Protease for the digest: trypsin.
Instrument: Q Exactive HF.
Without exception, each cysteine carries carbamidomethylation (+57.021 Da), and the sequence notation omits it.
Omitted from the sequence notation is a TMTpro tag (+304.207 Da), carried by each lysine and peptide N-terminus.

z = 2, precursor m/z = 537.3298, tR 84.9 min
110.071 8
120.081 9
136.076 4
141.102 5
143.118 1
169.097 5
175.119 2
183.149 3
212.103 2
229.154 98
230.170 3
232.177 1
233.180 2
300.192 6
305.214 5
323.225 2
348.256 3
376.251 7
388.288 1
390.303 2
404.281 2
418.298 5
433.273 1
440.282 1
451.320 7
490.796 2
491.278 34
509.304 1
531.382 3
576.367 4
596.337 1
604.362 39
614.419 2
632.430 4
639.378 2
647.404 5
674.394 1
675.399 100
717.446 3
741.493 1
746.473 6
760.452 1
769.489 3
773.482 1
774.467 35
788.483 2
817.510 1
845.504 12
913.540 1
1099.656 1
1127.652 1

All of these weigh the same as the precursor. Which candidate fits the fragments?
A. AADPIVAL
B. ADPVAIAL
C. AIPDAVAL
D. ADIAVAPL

ADIAVAPL (D).

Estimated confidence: fairly confident
Fragment ions: 675.399 b4, 229.154 y2, 604.362 b3, 774.467 b5, 491.278 b2, 845.504 b6, 376.251 b1, 746.473 a5, 300.192 y3, 169.097 int(AP), 647.404 a4, 305.214 whole tag, 141.102 int(AP-CO), 576.367 a3, 348.256 a1, 817.510 a6